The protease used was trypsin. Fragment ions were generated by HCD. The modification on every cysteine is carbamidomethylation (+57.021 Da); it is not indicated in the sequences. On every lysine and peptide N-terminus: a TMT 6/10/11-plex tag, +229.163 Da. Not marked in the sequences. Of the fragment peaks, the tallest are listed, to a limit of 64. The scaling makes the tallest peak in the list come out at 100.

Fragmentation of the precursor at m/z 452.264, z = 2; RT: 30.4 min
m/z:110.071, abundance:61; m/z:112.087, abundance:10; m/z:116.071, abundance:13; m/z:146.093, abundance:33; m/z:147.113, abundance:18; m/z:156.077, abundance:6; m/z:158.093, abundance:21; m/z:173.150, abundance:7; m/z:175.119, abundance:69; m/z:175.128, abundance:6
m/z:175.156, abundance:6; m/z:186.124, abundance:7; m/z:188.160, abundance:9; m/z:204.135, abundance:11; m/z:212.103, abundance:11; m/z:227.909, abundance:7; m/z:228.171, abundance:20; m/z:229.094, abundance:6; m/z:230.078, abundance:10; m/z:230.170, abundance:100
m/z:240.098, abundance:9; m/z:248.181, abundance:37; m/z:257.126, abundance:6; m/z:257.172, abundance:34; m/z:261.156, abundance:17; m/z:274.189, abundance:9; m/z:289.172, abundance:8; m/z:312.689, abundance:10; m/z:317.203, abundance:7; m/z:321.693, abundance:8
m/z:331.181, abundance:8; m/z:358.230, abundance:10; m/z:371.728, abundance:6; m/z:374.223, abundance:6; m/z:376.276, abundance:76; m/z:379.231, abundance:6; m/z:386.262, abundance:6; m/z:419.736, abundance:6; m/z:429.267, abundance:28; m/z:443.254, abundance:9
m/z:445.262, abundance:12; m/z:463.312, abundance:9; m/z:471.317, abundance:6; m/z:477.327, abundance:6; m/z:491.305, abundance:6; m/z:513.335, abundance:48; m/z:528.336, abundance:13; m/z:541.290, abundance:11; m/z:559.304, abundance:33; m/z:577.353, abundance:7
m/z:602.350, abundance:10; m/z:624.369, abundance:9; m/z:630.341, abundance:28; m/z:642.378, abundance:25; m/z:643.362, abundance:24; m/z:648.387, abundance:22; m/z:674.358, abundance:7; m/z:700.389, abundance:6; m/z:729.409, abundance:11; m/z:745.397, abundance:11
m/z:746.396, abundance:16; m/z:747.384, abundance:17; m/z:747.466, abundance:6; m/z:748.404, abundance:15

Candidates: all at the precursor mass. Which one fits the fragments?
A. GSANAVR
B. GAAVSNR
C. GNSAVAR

Answer: A (GSANAVR).

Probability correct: 0.90
Explained peaks: 175.12: y1, 274.19: y2, 374.22: b2, 445.26: b3, 559.30: b4, 630.34: b5, 729.41: b6, 158.09: y1-17, 541.29: b4-18, 602.35: a5, 443.25: prec-18^2, 112.09: imm R-17, 230.17: whole tag